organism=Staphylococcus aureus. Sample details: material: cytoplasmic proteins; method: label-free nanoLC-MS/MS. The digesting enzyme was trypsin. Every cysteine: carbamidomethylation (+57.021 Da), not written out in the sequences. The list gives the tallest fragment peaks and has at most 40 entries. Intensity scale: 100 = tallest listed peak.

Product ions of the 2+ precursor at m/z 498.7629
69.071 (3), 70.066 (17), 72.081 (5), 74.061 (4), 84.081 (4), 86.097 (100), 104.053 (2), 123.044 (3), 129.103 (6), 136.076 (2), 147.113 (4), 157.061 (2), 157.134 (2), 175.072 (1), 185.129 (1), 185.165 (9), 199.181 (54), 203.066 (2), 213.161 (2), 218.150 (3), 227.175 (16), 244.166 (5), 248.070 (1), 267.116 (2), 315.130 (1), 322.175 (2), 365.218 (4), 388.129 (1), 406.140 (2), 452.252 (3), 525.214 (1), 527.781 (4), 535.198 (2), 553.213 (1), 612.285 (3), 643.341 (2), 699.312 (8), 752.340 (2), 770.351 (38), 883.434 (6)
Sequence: IIASCSFAK (prob. 99%)
Molecular formula: C44H73N11O13S | Calculated mass: 995.5110 Da | Mass error: +0.2 ppm | Matched intensity: 78% | Bonds covered: 8 of 8 | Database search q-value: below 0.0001 | Order taken from the database: none
Peak annotations:
86.097,immonium L/I
199.181,a2+
770.351,y7+
227.175,b2+
699.312,y6+
883.434,y8+
129.103,y1-H2O+
84.081,immonium K-NH3
147.113,y1+
365.218,y3+
218.150,y2+
452.252,y4+
612.285,y5+
157.134,int IA-CO
406.140,int ASCS
752.340,y7-H2O+
185.129,int IA
248.070,int SC